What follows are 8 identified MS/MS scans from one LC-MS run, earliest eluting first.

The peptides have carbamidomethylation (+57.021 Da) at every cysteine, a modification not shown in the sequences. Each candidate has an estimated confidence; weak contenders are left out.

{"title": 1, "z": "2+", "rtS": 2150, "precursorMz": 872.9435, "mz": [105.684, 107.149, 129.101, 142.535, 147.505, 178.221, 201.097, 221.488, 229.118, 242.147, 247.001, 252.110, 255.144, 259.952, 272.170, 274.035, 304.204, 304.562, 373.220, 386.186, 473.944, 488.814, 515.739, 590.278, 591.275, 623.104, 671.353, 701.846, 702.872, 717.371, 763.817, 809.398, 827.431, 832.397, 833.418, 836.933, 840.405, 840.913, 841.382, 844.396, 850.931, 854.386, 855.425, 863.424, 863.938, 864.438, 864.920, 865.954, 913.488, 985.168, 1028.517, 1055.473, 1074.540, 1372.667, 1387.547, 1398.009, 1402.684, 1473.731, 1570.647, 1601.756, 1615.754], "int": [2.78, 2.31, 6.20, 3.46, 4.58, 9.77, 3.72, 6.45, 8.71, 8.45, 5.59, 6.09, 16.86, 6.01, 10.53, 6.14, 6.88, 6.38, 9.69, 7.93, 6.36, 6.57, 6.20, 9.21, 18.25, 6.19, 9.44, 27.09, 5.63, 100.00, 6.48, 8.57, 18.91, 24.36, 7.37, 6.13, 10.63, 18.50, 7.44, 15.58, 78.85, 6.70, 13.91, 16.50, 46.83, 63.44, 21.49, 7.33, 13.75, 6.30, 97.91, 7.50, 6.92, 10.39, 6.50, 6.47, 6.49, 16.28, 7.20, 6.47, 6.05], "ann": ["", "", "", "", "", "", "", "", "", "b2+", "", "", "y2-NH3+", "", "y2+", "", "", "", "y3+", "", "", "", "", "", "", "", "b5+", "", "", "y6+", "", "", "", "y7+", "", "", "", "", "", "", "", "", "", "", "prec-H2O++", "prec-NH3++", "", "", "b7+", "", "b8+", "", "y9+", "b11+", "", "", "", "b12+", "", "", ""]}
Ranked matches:
* LQCLRLEDCLATPR: 90%

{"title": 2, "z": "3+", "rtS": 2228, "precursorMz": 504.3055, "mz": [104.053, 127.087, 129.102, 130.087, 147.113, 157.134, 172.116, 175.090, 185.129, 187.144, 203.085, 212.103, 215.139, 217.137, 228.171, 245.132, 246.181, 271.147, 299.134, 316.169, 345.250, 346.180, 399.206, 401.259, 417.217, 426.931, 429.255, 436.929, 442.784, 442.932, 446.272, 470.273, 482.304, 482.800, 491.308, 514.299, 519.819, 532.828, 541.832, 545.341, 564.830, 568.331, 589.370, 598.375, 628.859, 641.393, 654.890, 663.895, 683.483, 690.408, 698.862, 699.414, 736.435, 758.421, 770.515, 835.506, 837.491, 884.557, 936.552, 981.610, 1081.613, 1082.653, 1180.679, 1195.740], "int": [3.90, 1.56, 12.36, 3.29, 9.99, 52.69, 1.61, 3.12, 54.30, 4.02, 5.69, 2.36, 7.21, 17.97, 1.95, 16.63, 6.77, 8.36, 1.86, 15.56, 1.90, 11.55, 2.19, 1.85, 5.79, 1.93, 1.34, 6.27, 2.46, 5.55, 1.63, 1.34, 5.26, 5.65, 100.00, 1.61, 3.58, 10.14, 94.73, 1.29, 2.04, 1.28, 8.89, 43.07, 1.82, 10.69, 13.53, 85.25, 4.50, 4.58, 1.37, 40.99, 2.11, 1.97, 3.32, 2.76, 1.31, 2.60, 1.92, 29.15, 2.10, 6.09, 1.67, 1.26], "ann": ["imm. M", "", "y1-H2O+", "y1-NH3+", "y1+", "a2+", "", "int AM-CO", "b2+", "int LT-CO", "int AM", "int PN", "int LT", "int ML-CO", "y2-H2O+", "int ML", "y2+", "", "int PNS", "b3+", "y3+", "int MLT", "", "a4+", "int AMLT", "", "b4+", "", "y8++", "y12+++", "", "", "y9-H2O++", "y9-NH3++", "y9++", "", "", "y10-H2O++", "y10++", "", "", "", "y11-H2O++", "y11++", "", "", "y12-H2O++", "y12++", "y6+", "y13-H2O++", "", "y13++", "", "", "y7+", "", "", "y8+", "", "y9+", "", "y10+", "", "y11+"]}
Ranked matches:
* LAMLTPNSPKLVVK: 99%

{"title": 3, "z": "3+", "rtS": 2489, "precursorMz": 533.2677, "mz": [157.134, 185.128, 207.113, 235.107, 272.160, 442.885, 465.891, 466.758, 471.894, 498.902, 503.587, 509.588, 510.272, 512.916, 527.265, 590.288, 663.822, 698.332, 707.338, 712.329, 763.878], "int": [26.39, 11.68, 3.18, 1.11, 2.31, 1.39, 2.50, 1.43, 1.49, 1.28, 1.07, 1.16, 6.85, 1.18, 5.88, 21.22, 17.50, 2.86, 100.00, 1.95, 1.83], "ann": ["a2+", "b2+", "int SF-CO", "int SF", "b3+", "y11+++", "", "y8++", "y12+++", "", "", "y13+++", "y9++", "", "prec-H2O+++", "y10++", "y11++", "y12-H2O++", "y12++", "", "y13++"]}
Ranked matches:
* ALSFCSWVRTASGR: 90%

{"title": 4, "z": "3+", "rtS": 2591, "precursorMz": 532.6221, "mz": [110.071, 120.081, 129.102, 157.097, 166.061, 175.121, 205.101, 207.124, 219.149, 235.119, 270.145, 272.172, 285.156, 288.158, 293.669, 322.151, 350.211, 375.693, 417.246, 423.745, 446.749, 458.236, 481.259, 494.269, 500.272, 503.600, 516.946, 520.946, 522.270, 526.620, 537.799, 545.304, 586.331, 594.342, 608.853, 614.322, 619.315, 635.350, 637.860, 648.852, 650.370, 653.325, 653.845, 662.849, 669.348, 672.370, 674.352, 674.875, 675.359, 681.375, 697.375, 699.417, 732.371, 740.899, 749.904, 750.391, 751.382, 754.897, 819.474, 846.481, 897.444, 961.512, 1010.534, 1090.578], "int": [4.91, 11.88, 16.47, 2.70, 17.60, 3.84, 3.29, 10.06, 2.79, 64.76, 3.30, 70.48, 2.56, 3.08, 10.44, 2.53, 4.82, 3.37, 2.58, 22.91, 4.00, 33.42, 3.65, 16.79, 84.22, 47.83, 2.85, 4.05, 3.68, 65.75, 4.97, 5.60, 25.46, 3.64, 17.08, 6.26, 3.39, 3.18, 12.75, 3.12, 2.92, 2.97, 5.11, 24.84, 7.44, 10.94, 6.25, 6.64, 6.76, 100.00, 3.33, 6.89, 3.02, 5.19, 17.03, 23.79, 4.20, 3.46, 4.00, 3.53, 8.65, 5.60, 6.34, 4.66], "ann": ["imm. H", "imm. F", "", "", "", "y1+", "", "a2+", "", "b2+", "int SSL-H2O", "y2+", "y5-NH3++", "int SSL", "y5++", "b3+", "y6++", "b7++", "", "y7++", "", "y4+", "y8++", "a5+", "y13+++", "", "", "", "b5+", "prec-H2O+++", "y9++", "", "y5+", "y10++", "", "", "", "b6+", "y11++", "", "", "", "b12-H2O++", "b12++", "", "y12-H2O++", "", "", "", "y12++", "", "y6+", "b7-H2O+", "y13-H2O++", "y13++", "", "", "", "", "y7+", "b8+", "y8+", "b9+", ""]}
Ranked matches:
* PHSSLLDFLKGEPR: 99%

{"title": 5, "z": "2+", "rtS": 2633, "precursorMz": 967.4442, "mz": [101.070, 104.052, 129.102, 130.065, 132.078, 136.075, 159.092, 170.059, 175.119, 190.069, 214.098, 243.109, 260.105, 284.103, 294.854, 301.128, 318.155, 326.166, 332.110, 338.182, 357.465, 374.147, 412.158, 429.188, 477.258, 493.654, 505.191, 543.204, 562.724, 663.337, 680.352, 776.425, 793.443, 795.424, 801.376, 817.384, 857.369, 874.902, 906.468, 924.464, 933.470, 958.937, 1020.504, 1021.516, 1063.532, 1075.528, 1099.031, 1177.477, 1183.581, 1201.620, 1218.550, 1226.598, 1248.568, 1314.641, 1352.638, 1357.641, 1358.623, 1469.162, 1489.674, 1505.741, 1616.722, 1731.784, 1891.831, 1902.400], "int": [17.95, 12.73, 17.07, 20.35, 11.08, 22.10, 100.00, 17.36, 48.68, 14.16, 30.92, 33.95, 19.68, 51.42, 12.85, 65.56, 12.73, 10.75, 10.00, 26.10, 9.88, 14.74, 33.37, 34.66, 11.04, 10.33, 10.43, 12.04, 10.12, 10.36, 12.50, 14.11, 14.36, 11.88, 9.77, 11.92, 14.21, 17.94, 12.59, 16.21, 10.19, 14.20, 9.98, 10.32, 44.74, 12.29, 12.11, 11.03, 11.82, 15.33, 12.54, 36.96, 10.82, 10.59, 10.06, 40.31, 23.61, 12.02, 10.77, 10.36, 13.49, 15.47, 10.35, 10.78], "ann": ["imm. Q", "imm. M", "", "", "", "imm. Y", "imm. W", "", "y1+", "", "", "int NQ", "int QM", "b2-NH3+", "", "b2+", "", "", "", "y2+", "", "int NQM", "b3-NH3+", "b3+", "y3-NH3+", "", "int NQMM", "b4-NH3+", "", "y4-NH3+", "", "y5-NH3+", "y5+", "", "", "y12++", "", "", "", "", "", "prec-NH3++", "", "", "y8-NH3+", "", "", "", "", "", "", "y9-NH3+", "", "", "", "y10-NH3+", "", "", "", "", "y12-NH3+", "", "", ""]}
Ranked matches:
* WNQMMYSAELWRYR: 90%

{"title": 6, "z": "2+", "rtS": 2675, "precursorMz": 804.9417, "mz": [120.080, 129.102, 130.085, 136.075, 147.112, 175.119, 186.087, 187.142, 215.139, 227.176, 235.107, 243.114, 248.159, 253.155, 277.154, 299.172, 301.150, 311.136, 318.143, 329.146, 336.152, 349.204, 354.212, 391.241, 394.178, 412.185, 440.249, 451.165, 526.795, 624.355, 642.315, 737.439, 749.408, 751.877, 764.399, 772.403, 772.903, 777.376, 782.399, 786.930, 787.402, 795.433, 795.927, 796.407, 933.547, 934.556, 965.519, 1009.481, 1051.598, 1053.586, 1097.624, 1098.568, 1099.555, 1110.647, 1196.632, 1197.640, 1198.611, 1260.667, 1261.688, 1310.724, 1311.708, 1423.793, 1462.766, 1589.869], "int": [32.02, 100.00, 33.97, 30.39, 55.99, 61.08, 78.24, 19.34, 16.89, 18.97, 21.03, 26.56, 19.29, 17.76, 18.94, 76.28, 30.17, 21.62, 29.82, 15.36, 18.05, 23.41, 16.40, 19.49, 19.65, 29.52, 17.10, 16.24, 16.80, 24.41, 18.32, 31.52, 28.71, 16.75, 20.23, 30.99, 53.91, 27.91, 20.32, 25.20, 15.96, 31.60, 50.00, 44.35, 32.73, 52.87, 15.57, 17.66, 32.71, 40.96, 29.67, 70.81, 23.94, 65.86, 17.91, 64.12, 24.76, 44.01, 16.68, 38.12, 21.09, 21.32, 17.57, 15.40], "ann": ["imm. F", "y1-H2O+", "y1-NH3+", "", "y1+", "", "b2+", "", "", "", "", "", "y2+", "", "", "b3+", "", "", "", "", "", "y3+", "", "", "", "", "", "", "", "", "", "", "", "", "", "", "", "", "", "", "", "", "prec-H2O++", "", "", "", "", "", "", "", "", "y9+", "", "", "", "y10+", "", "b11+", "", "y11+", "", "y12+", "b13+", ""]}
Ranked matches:
* GQLLVSIRFMDTTK: 99%

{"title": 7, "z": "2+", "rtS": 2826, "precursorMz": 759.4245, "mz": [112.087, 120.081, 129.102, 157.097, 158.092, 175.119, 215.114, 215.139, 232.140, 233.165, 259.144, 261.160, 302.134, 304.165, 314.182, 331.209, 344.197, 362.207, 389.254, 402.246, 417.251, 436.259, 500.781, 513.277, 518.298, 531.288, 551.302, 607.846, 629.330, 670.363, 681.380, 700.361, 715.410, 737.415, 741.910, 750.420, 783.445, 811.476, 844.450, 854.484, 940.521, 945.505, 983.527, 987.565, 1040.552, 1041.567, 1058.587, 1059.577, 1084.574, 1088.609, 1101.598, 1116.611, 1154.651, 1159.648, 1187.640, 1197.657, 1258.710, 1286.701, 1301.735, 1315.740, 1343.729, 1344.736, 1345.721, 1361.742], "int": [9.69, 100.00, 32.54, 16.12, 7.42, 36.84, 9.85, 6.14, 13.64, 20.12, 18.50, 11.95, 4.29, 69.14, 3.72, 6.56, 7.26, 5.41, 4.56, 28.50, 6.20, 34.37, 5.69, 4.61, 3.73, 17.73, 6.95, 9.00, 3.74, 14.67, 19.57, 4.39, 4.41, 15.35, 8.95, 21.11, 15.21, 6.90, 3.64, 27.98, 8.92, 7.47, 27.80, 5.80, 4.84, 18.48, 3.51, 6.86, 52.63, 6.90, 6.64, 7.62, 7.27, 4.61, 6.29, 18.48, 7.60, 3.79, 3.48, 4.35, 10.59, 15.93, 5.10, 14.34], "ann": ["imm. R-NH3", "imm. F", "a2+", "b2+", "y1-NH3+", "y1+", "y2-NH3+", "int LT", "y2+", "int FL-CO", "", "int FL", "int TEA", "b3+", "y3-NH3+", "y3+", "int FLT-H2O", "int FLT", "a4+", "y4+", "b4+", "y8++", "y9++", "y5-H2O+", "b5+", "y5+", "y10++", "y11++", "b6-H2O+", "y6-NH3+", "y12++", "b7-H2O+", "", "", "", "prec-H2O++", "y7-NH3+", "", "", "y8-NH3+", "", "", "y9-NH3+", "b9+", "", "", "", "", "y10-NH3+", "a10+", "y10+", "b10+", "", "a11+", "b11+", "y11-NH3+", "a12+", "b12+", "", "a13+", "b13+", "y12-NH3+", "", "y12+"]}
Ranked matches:
* GVFLTEALREAVGR: 99%

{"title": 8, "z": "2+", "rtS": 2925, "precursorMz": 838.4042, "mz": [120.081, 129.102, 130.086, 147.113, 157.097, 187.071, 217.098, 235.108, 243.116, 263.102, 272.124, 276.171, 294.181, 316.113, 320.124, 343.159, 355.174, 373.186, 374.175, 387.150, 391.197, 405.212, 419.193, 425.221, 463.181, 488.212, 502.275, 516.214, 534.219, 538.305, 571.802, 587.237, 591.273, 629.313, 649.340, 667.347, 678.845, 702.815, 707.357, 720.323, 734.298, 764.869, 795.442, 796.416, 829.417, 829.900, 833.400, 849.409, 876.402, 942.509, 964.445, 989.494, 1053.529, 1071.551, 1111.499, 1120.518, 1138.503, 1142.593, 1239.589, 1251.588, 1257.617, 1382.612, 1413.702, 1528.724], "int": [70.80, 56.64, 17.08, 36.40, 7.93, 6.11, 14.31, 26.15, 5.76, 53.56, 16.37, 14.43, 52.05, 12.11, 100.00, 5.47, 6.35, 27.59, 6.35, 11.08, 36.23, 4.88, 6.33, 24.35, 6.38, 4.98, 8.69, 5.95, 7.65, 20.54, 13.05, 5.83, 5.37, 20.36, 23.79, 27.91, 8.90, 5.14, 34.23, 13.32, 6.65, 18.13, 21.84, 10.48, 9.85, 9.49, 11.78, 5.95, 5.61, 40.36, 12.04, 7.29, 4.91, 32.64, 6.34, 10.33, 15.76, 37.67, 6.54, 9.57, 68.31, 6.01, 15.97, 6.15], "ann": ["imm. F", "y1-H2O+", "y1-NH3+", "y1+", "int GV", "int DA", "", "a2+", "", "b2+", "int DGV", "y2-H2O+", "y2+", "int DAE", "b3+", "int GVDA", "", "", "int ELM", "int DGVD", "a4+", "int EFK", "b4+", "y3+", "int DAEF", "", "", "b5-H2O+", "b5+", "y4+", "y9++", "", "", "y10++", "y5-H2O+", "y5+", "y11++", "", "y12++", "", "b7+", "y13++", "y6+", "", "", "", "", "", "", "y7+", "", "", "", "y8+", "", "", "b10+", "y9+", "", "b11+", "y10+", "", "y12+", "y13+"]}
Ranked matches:
* FDGVDAEFKELMFK: 99%

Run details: The fragmentation method was HCD. Origin: chemical peptide synthesis.